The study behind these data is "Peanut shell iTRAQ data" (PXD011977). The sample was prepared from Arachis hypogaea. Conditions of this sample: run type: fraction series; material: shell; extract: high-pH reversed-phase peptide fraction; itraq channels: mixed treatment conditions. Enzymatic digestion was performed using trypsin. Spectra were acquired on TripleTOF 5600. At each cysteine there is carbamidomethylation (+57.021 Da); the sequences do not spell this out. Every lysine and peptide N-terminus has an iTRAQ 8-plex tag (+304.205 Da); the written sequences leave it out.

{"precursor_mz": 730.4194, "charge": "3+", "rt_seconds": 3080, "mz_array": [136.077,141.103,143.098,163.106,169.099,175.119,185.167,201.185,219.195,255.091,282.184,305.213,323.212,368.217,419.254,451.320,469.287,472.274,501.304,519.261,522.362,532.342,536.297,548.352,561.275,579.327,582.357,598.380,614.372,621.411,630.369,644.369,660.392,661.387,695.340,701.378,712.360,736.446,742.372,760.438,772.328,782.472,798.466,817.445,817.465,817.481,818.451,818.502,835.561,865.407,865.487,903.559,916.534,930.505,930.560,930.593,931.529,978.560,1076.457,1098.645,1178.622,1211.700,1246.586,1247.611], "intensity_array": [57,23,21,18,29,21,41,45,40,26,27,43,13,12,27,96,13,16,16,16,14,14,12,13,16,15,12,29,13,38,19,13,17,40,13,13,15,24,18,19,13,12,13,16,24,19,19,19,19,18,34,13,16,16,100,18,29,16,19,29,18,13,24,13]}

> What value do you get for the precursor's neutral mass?
Multiplying (m/z − 1.00728) by 3 gives a neutral mass of 2188.236 Da.

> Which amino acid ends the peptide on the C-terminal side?
Lysine [K].

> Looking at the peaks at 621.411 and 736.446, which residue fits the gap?
With a residue mass of 115.027, aspartate (D) matches the gap of 115.035.

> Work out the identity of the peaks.
451.320: y1
621.411: y3
736.446: y4
865.487: y5
978.560: y6
630.369: y9^2+
419.254: b1
532.342: b2
661.387: b3
760.438: b4
817.465: b5
930.560: b6
1098.645: b8
1211.700: b9
305.213: tag ion

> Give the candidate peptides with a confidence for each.
  NLEVGIPALLEDGIK	near certain, 99%

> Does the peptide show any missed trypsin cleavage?
Count: 0.

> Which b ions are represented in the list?
b1, b2, b3, b4, b5, b6, b8 and b9.

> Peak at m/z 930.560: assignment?
It is b6 at m/z 930.560: the first 6 residues (NLEVGI), charge 1+.